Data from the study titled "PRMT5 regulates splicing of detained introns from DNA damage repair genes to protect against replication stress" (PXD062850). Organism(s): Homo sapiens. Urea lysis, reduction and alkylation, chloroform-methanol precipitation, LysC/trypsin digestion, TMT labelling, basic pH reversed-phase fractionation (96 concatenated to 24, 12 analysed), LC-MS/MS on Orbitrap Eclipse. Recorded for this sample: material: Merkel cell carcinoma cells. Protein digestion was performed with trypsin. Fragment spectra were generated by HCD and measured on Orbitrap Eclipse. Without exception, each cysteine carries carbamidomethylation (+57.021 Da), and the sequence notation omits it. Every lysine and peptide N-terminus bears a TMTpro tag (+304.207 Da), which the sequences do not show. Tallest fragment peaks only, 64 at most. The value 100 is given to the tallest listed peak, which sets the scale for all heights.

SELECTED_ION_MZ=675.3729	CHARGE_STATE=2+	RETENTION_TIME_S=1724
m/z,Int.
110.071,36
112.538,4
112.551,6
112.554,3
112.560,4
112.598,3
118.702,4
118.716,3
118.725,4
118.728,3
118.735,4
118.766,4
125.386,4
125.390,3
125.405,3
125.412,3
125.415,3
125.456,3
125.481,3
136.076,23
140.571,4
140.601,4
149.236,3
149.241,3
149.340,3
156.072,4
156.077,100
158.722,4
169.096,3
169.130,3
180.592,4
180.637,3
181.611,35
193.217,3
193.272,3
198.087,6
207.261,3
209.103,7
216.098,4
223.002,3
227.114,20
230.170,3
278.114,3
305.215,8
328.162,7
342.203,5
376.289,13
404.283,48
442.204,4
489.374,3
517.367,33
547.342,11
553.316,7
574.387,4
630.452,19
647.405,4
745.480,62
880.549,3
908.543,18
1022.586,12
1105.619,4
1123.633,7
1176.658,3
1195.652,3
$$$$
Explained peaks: 156.077 is y1; 227.114 is y2; 328.162 is y3; 442.204 is y4; 404.283 is b1; 517.367 is b2; 630.452 is b3; 745.480 is b4; 908.543 is b5; 1022.586 is b6; 1123.633 is b7; 209.103 is y2-H2O; 1105.619 is b7-H2O; 1176.658 is b8-H2O; 376.289 is a1; 489.374 is a2; 880.549 is a5; 198.087 is int(NT-H2O); 216.098 is int(NT); 278.114 is int(YN); 342.203 is int(ILD); 110.071 is H immonium; 136.076 is Y immonium; 305.215 is cleaved tag
Ranking:
- VILDYNTAH, 99%
Bond coverage: 8 of 8
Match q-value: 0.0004
Termini: one end was not made by the enzyme
Order not shown by the fragments: none